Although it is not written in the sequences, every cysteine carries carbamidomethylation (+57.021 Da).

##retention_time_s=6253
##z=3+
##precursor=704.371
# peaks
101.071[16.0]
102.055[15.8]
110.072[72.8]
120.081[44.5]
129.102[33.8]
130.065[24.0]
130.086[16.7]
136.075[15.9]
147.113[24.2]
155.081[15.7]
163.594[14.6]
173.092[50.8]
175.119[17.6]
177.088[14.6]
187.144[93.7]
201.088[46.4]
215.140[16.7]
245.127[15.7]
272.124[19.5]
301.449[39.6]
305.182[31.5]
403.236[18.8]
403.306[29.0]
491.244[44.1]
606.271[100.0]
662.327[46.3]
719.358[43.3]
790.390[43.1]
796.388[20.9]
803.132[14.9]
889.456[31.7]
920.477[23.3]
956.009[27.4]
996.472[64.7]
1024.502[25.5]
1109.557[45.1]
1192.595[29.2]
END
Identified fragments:
- y1, 147.113
- y3, 305.182
- y5, 491.244
- y6, 606.271
- y7, 719.358
- y8, 790.390
- y9, 889.456
- y19^2, 956.009
- b2, 201.088
- b3, 272.124
- b10, 996.472
- b11, 1109.557
- y1-H2O, 129.102
- y1-NH3, 130.086
- a2, 173.092
- int(PG), 155.081
- imm. E, 102.055
Matches: {"AEAADLRPGDIIVAIN(deam)GESAK": "99%"}
Mods: deamidation on N16
Calculated mass: 2110.0906 Da
Matched intensity: 52%
Bond coverage: 11 of 20
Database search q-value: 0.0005
Neutral mass: 2110.091 Da
Stretches of unproven order: A1-E2, A4-D10, G17-E18, S19-A20

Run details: The biological material was derived from Sus scrofa domesticus. The digestion used trypsin. Instrument: Q Exactive HF, HCD.